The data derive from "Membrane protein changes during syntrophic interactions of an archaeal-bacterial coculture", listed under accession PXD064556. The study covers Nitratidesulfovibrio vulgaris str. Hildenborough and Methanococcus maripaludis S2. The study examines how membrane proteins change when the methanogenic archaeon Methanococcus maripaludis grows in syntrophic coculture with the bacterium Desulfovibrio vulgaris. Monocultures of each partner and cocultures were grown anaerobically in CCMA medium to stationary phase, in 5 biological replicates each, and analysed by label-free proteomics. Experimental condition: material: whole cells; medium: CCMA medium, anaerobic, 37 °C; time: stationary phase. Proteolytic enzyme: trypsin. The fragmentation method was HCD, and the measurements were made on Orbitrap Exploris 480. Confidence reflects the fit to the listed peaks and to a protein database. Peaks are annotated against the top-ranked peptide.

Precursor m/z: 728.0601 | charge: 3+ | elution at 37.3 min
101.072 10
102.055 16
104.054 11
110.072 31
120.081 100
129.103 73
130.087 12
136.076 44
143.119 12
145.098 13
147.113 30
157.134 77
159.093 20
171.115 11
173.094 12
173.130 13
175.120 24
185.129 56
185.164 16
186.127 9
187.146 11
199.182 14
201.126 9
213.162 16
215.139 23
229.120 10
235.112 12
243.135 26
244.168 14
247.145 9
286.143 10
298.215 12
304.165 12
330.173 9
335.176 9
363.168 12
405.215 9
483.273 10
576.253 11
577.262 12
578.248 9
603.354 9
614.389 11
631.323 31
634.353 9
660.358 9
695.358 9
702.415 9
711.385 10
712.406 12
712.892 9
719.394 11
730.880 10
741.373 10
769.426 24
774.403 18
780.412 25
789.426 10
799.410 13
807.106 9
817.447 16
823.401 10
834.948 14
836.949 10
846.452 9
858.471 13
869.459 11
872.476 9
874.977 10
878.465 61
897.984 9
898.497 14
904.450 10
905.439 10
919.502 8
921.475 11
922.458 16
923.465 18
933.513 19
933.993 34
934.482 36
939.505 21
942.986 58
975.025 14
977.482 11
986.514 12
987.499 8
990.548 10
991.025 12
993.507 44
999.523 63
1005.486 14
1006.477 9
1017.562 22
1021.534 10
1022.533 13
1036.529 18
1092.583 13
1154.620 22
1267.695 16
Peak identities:
  147.113 y1 +K
  702.415 y7
  817.447 y8 +D
  1017.562 y10 +SI
  1154.620 y11 +H
  1267.695 y12 +I
  634.353 y12(2+)
  712.406 y14(2+) +GV
  769.426 y15(2+) +N
  834.948 y16(2+) +M
  878.465 y17(2+) +S
  942.986 y18(2+) +E
  999.523 y19(2+) +I
  185.129 b2 +AI
  298.215 b3 +I
  129.103 y1-H2O
  130.087 y1-NH3
  869.459 y17-H2O(2+)
  934.482 y18-NH3(2+)
  991.025 y19-NH3(2+)
  741.373 b7-H2O
  157.134 a2
  102.055 E immonium
  104.054 M immonium
  110.072 H immonium
Top hit: AIIESMNGVIHSIDEVAAGKK
Estimated confidence: 99%
Theoretical neutral mass: 2181.1464 Da; Mass error: +5.5 ppm; Protein match: DUF211 domain-containing protein (MMP0429, Q6M042); Residues: 65-85; Observed mass: 2181.158 Da